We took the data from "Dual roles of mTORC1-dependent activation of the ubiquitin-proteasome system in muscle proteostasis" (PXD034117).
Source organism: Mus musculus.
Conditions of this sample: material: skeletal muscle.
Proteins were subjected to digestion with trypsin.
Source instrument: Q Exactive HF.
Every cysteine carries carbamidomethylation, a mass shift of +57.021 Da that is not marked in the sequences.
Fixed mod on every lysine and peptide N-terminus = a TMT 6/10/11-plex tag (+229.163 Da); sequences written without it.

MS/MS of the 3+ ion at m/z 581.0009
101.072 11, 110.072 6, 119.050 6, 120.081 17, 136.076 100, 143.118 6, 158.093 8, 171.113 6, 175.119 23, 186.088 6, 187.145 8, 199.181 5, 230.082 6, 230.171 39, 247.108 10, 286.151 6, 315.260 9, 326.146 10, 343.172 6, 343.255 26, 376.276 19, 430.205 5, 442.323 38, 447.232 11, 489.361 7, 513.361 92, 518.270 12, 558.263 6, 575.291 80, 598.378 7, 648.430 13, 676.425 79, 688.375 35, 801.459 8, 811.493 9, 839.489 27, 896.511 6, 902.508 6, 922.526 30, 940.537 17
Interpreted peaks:
175.119 → y1 +R
447.232 → y4 +SGQ
518.270 → y5 +A
575.291 → y6 +G
688.375 → y7 +I
801.459 → y8 +L
902.508 → y9 +T
343.255 → b1 +L
442.323 → b2 +V
513.361 → b3 +A
676.425 → b4 +Y
839.489 → b5 +Y
940.537 → b6 +T
158.093 → y1-17
286.151 → y2-17
343.172 → y3-17
430.205 → y4-17
558.263 → y6-17
922.526 → b6-18
315.260 → a1
648.430 → a4
811.493 → a5
143.118 → int(VA-28)
171.113 → int(VA)
186.088 → int(GQ)
101.072 → immonium Q
136.076 → immonium Y
230.171 → intact tag
Proposed sequence: LVAYYTLIGASGQR
Conf.: very high, 99%
Modifications: only the fixed ones
Chemical formula: C77[13C]4H130N19[15N]O22
Precursor error: +2.0 ppm
Bond coverage: 11 of 13
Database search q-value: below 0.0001
From protein: Complement C3 (C3, P01027)
Residues: 531-544
Organism: Mus musculus
Residues whose order the peaks leave open: S11-Q13